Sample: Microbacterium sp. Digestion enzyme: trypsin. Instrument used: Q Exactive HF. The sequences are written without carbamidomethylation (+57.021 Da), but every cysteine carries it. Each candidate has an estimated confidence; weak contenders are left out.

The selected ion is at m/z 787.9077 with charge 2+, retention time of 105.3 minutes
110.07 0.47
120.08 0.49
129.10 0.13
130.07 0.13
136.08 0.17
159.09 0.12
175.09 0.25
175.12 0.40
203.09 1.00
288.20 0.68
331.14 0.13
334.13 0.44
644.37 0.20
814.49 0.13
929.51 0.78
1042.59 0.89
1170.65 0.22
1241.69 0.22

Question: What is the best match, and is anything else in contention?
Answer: {"MAMAQLDAVLQDLR": "99%"}

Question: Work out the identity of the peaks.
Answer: a2 at 175.09 | y1 at 175.12 | b2 at 203.09 | y2 at 288.20 | internal MAQ at 331.14 | b3 at 334.13 | y5 at 644.37 | y7 at 814.49 | y8 at 929.51 | y9 at 1042.59 | y10 at 1170.65 | y11 at 1241.69

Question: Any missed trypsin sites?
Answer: None.

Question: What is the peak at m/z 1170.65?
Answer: Identity of m/z 1170.65: y10 - the last 10 residues (QLDAVLQDLR), charge 1+.

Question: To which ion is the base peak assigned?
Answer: m/z 203.09 = b2; the first 2 residues (MA), charge 1+.

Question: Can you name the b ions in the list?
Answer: b2 and b3.